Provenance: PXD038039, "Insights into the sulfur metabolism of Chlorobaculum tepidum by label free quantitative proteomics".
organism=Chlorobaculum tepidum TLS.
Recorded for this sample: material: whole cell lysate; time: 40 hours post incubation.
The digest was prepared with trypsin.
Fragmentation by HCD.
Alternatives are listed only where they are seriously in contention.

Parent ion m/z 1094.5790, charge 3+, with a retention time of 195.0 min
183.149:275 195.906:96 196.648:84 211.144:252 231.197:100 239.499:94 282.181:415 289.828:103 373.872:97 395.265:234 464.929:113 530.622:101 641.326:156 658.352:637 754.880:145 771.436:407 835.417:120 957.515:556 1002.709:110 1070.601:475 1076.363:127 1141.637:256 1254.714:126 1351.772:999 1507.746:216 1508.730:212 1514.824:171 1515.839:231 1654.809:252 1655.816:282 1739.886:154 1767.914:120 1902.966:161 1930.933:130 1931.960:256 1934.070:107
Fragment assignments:
658.352,y6
771.436,y7
957.515,y8
1070.601,y9
1141.637,y10
1254.714,y11
1351.772,y12
1514.824,y13
1507.746,b13
1654.809,b14
641.326,y6-NH3
183.149,internal-PI-CO
211.144,internal-PI
282.181,internal-PIA
395.265,internal-PIAI
1515.839,y13 M+1
1655.816,b14 M+1
Top hit: GFEVEVVSDREFLFIYPIAIWIPVGTER - high
Modified residues: none; Calculated monoisotopic mass: 3280.7172 Da; Mass error: -0.6 ppm; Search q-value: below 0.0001; Precursor neutral mass: 3280.715 Da